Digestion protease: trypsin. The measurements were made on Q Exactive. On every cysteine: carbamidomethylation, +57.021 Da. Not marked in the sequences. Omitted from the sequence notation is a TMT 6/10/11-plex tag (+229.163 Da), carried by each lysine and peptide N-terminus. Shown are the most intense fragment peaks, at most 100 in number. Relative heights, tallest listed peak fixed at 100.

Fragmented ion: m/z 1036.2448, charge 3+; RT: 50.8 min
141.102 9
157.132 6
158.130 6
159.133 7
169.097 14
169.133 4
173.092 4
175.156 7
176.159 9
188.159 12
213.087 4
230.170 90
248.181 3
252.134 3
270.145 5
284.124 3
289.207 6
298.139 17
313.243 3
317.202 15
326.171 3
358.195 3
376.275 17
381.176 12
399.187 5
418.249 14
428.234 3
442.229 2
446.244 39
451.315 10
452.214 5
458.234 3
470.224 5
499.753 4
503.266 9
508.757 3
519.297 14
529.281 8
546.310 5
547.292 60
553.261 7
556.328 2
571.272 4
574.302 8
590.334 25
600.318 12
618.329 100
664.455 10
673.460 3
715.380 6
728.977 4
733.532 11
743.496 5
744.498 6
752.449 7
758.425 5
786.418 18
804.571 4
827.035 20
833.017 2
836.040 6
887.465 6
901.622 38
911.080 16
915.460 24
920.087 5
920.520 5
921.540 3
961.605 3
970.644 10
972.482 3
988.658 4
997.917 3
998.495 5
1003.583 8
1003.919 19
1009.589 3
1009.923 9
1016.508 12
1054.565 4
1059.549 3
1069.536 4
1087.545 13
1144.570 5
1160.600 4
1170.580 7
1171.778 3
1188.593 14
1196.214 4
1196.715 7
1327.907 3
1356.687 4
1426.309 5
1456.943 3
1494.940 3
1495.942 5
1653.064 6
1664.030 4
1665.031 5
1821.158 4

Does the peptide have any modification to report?
Modified: yes (phosphorylation on S17).

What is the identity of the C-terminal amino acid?
Lysine, K.

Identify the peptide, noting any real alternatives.
SETAPAETATPAPVEKS[Phospho]PAKK, 99%

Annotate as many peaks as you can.
618.329 = b4 | 230.170 = cleaved tag | 547.292 = b3 | 446.244 = b2 | 901.622 = y4 | 590.334 = a4 | 915.460 = b7 | 827.035 = y9-H3PO4(2+) | 1003.919 = p-H3PO4(3+) iso1 | 786.418 = b6 | 298.139 = int. PAE | 376.275 = y1 | 911.080 = y11-H3PO4(2+) | 317.202 = b1 | 1188.593 = b10 | 519.297 = a3 | 169.097 = int. AP | 418.249 = a2 | 1087.545 = b9 | 600.318 = b4-H2O | 1016.508 = b8 | 733.532 = y2 | 970.644 = y5-H3PO4 | 451.315 = y4(2+) | 664.455 = y6-H3PO4(2+) | 141.102 = int. AP-CO | 1003.583 = p-H3PO4(3+) | 529.281 = b3-H2O | 1196.715 = y17-H3PO4(2+) iso1 | 1170.580 = b10-H2O | 887.465 = a7 | 289.207 = a1 | 1653.064 = y9-H3PO4 | 715.380 = b5 | 399.187 = int. ETAP | 758.425 = a6 | 270.145 = int. TAP | 998.495 = b8-H2O | 470.224 = int. PAETA | 804.571 = y3 | 728.977 = y7-H3PO4(2+) | 1069.536 = b9-H2O | 173.092 = int. TA | 1821.158 = y11-H3PO4 | 1054.565 = b17-H3PO4(2+) | 1196.214 = y17-H3PO4(2+) | 1356.687 = b12 | 571.272 = int. PAETAT | 1160.600 = a10 | 961.605 = y12-H3PO4(2+) | 1327.907 = y6-H3PO4 | 1456.943 = y7-H3PO4 | 1059.549 = a9 | 428.234 = b2-H2O | 326.171 = int. PVE | 252.134 = int. TAP-H2O

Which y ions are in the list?
y1, y2, y3 and y4.

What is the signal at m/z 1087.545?
m/z 1087.545 is labelled b9, which refers to the first 9 residues (SETAPAETA), charge 1+.